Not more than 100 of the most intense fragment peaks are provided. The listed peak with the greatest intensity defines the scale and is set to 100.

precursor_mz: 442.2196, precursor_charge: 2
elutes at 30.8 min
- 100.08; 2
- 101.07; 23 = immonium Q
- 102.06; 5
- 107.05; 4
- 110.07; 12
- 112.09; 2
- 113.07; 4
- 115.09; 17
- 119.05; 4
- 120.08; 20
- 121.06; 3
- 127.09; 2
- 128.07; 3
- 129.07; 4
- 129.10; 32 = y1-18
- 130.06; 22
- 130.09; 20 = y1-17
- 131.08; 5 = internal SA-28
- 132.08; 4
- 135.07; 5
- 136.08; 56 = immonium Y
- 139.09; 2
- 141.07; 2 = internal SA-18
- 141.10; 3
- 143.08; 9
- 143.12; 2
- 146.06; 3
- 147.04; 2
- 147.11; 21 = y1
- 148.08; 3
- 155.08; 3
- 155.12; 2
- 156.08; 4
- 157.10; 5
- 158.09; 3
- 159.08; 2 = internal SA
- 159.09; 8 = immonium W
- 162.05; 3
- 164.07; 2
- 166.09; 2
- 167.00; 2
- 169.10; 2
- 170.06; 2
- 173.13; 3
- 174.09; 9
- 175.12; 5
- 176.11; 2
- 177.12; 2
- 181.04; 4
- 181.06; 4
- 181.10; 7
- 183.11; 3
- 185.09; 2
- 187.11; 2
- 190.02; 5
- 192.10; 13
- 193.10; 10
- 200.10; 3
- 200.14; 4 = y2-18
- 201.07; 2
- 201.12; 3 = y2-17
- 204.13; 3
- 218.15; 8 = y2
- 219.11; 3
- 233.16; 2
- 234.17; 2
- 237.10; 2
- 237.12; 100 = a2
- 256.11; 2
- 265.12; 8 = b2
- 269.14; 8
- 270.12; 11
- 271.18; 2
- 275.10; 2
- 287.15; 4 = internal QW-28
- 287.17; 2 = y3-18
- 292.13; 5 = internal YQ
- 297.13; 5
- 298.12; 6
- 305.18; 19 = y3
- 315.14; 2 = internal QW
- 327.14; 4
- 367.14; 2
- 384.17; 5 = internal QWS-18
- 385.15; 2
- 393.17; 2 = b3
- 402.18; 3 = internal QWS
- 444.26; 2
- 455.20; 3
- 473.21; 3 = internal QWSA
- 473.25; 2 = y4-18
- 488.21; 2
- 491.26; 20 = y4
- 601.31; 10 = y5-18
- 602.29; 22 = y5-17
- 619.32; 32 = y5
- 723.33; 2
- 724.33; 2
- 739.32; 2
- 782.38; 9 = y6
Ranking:
#1 TYQWSAK, 99%
PTMs: none | Elemental formula: C41H58N10O12 | Explained intensity: 58% | Bonds covered: 6 of 6 | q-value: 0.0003 | From protein: Ribosomal protein L37 (Bm1_15745, A0A0J9XYB5) | Taxon: Brugia malayi | Precursor neutral mass: 882.425 Da | Order taken from the database: none

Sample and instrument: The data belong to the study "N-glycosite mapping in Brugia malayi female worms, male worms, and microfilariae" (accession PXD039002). The biological source of the sample is Brugia malayi. enzyme=trypsin. These are HCD spectra acquired on Q Exactive.